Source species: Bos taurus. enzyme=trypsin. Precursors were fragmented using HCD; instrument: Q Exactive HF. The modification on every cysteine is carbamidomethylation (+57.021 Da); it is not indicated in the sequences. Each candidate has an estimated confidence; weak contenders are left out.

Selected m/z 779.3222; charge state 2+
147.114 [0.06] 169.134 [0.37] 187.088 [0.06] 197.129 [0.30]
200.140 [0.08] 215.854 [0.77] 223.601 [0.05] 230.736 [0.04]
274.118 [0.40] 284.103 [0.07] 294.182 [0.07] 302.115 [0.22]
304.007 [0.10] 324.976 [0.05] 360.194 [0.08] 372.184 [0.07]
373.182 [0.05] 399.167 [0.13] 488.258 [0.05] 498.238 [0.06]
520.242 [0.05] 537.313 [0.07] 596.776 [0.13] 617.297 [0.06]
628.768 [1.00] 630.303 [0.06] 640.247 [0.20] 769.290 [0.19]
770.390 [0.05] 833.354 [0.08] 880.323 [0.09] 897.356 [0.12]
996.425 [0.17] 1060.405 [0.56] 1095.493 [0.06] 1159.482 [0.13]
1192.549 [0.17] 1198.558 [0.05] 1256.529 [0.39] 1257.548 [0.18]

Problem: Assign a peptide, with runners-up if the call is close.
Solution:
  DWPVYQEGCM[+15.9949]EK (confidence 0.99)

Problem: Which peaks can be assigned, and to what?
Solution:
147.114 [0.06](y1) 169.134 [0.37](int(PV-28)) 187.088 [0.06](none) 197.129 [0.30](int(PV))
200.140 [0.08](none) 215.854 [0.77](none) 223.601 [0.05](none) 230.736 [0.04](none)
274.118 [0.40](a2) 284.103 [0.07](b2-18) 294.182 [0.07](none) 302.115 [0.22](b2)
304.007 [0.10](none) 324.976 [0.05](none) 360.194 [0.08](int(PVY)) 372.184 [0.07](none)
373.182 [0.05](none) 399.167 [0.13](b3) 488.258 [0.05](none) 498.238 [0.06](b4)
520.242 [0.05](int(VYQE)) 537.313 [0.07](none) 596.776 [0.13](y10-64(2+)) 617.297 [0.06](int(PVYQE))
628.768 [1.00](y10(2+)) 630.303 [0.06](none) 640.247 [0.20](y5) 769.290 [0.19](y6)
770.390 [0.05](none) 833.354 [0.08](y7-64) 880.323 [0.09](y7-17) 897.356 [0.12](y7)
996.425 [0.17](none) 1060.405 [0.56](y8) 1095.493 [0.06](none) 1159.482 [0.13](y9)
1192.549 [0.17](none) 1198.558 [0.05](none) 1256.529 [0.39](y10) 1257.548 [0.18](none)

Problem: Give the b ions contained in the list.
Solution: b2, b3 and b4.

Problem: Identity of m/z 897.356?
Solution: m/z 897.356 is y7: the last 7 residues (QEGCMEK), charge 1+.

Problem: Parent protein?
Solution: CD82 antigen (CD82, A0AAA9RU66), residues 325 to 336.

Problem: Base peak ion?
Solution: m/z 628.768 is identified as y10(2+), representing the last 10 residues (PVYQEGCMEK), charge 2+.